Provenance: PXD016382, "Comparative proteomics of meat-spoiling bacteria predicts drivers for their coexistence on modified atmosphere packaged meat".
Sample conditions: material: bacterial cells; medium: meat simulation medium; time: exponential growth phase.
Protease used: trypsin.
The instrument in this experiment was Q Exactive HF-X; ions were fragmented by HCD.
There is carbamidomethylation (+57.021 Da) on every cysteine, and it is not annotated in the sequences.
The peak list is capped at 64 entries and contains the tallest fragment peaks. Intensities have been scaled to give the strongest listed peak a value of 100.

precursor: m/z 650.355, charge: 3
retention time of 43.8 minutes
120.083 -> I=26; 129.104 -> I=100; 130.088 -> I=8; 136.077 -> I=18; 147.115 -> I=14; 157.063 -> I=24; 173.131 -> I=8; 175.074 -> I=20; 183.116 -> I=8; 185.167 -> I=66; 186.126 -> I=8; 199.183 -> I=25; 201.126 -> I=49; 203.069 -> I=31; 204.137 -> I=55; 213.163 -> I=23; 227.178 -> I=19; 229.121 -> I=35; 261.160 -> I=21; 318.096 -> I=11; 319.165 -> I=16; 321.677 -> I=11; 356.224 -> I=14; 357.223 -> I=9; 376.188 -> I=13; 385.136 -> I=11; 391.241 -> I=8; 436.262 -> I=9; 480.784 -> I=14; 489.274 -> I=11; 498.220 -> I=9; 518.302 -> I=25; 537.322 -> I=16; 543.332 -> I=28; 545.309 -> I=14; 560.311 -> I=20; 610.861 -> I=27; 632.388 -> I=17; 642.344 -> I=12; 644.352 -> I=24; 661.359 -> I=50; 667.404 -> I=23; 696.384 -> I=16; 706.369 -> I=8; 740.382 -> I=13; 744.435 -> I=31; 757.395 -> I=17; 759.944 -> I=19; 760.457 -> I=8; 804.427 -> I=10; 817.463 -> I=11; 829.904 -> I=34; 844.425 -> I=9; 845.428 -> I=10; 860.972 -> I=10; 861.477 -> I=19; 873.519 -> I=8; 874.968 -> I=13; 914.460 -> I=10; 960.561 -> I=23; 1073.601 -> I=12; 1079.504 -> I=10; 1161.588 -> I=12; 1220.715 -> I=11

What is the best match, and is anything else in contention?
EVLKDVDDYKAQIIDGK [98%]

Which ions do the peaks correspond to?
m/z 147.115: y1
m/z 204.137: y2
m/z 319.165: y3
m/z 744.435: y7
m/z 518.302: y9^2
m/z 740.382: y13^2
m/z 804.427: y14^2
m/z 860.972: y15^2
m/z 229.121: b2
m/z 914.460: b8
m/z 129.104: y1-H2O
m/z 130.088: y1-NH3
m/z 186.126: y2-H2O
m/z 201.126: a2
m/z 644.352: parent-H2O^3
m/z 136.077: Y immonium
m/z 861.477: y15^2 iso1

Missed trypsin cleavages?
Missed cleavages: 2; C-terminal to K4 and K10.

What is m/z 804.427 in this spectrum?
At m/z 804.427 the ion is y14^2, which denotes the last 14 residues (KDVDDYKAQIIDGK), charge 2+.

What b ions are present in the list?
b2 and b8.

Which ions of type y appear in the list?
y1, y2, y3, y7, y9, y13, y14 and y15.